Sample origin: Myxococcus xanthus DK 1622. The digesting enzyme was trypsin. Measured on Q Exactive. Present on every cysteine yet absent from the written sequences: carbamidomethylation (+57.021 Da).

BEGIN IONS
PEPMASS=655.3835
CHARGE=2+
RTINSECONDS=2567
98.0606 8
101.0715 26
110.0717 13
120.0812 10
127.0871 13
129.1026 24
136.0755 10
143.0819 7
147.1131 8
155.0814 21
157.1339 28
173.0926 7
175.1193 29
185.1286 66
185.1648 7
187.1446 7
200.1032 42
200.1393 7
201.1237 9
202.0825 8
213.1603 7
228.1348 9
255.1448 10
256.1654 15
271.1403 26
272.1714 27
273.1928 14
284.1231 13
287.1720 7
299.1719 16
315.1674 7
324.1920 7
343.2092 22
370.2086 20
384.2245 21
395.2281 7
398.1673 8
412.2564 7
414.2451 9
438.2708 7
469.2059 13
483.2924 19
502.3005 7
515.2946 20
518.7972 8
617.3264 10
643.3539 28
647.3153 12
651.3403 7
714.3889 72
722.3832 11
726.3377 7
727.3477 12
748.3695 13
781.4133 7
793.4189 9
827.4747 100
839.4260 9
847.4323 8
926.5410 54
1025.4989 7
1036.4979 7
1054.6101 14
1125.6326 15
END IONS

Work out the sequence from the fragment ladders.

The precursor is at m/z 655.3835, its charge is 2+, and its neutral mass is 1308.752 Da.

The y ladder begins at 19.018 (water plus a proton) and is read from the C-terminus:
y1 175.1193: +156.1015 = R
y2 272.1714: +97.0521 = P
y3 343.2092: +71.0378 = A
y4 414.2451: +71.0359 = A
y5 515.2946: +101.0495 = T
y6 643.3539: +128.0593 = Q
y7 714.3889: +71.0350 = A
y8 827.4747: +113.0858 = L/I
y9 926.5410: +99.0663 = V
y10 1054.6101: +128.0691 = Q
y11 1125.6326: +71.0225 = A
From the last y ion up to MH+: 184.13 = possibly A + L/I

b-ion ladder, read starting at the N-terminus, from a single proton (1.007):
b2 185.1286: +184.1213 = possibly A + L/I
b3 256.1654: +71.0368 = A
b4 384.2245: +128.0591 = Q
b5 483.2924: +99.0679 = V

Sequence with mass gaps: [gap 184.1213]AQVLAQTAAPR. Read L as L or I.

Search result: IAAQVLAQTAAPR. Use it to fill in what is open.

The gap of 184.1213 is IA, calculated 184.121.
The whole peptide comes to 1308.751 Da, against 1308.752 measured.

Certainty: 99%
Peak identities:
175.1193 → y1
272.1714 → y2
343.2092 → y3
414.2451 → y4
515.2946 → y5
643.3539 → y6
714.3889 → y7
827.4747 → y8
926.5410 → y9
1054.6101 → y10
1125.6326 → y11
185.1286 → b2
256.1654 → b3
384.2245 → b4
483.2924 → b5
255.1448 → y2-NH3
518.7972 → y10-H2O^2
157.1339 → a2
143.0819 → int. AA
155.0814 → int. TA-H2O
173.0926 → int. TA
185.1648 → int. VL-CO
200.1032 → int. AQ
200.1393 → int. QV-CO
213.1603 → int. VL
228.1348 → int. QV
271.1403 → int. AAQ
299.1719 → int. AQV
370.2086 → int. AAQV
412.2564 → int. AQVL
101.0715 → immonium Q